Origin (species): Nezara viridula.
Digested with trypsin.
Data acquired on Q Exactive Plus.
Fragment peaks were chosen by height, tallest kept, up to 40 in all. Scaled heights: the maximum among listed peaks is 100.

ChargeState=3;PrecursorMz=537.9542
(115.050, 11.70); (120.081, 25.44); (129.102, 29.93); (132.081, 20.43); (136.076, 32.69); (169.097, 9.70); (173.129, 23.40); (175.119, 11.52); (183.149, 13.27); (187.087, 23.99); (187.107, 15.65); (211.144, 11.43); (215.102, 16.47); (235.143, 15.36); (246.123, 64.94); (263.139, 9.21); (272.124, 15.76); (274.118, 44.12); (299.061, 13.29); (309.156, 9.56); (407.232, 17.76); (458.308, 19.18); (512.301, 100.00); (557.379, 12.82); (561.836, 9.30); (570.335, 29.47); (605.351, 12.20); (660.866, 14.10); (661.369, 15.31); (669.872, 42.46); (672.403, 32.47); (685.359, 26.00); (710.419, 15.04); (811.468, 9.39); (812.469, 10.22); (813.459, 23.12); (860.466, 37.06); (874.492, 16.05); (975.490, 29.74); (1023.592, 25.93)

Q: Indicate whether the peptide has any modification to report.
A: No, none to report.

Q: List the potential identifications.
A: SWESVPLKDGPLAGR (high)

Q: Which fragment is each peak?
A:
* 175.12 = y1+ +R
* 570.34 = y6+
* 685.36 = y7+ +D
* 813.46 = y8+ +K
* 407.23 = y8++
* 1023.59 = y10+ +PL
* 512.30 = y10++
* 561.84 = y11++ +V
* 605.35 = y12++ +S
* 669.87 = y13++ +E
* 274.12 = b2+ +SW
* 660.87 = y13-H2O++
* 246.12 = a2+
* 169.10 = internal-SV-H2O
* 183.15 = internal-PL-CO
* 187.11 = internal-SV
* 211.14 = internal-PL
* 661.37 = y13-H2O++ M+1
Likely co-fragmented peptide: VDGMDVLAVR [z=2] - b2+ 215.10, b3+ 272.12, y4+ 458.31, y5+ 557.38, y6+ 672.40, y8+ 860.47, y9+ 975.49